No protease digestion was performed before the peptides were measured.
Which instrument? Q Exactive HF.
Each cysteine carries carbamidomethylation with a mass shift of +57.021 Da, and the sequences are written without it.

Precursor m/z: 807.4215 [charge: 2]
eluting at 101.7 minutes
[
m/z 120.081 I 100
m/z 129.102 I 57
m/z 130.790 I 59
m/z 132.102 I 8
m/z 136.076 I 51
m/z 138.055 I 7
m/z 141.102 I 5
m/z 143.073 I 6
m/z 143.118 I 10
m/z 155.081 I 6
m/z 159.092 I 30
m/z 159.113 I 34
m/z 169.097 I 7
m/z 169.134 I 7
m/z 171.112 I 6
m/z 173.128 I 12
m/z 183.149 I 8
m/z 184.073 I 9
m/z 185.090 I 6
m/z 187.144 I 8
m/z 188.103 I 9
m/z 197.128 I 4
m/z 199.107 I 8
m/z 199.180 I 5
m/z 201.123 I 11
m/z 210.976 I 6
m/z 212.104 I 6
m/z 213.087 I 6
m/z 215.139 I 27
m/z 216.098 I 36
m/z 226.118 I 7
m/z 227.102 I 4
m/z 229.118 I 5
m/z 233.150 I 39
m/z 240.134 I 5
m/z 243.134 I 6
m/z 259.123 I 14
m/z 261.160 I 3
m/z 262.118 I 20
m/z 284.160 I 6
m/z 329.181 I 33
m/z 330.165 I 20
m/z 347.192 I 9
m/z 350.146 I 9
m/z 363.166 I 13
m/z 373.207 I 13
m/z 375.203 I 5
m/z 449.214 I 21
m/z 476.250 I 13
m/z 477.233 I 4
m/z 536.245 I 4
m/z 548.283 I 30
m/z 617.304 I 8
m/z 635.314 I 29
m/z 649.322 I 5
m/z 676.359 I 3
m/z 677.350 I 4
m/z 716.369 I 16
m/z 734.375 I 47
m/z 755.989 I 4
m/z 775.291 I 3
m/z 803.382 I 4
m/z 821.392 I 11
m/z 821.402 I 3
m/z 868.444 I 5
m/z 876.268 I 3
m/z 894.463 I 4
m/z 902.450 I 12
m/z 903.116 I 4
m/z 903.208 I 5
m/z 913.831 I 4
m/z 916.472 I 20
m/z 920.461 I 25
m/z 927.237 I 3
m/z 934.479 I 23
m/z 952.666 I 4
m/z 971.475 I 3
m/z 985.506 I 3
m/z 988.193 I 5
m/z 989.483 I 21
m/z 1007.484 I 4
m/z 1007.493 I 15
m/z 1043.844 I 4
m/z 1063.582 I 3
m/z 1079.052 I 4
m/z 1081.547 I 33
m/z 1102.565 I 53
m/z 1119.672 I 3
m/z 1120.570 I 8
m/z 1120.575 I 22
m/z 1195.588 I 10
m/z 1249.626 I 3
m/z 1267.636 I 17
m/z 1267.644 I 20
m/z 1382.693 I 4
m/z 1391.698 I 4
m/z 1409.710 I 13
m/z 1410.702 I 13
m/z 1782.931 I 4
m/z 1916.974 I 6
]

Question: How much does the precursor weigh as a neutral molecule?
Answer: The m/z less the proton mass (1.00728), all multiplied by 2, is 1612.828 Da.

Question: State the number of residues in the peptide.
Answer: 14 residues in total.

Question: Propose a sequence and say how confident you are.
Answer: {"SVPDHVVWSLFNTL": 0.99}

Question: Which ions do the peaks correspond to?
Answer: 120.081 -> immonium F, 132.102 -> y1, 159.092 -> immonium W, 159.113 -> a2, 169.097 -> b2-H2O, 169.134 -> int. VP-CO, 173.128 -> int. SL-CO, 185.090 -> int. PD-CO, 188.103 -> int. NT-CO, 197.128 -> int. VP, 201.123 -> int. SL, 213.087 -> int. PD, 215.139 -> y2-H2O, 216.098 -> int. NT, 233.150 -> y2, 261.160 -> int. LF, 262.118 -> int. FN, 284.160 -> b3, 329.181 -> y3-H2O, 330.165 -> y3-NH3, 347.192 -> y3, 350.146 -> int. PDH, 363.166 -> int. FNT, 375.203 -> int. LFN, 449.214 -> int. VPDH, 476.250 -> y4-H2O, 477.233 -> y4-NH3, 536.245 -> b5, 548.283 -> int. PDHVV, 617.304 -> b6-H2O, 635.314 -> b6, 677.350 -> y6-NH3, 716.369 -> b7-H2O, 734.375 -> b7, 902.450 -> b8-H2O, 920.461 -> b8, 989.483 -> b9-H2O, 1007.493 -> b9, 1102.565 -> b10-H2O, 1120.575 -> b10, 1249.626 -> b11-H2O, 1267.644 -> b11, 1409.710 -> y12-H2O, 1410.702 -> y12-NH3

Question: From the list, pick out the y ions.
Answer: y1, y2 and y3.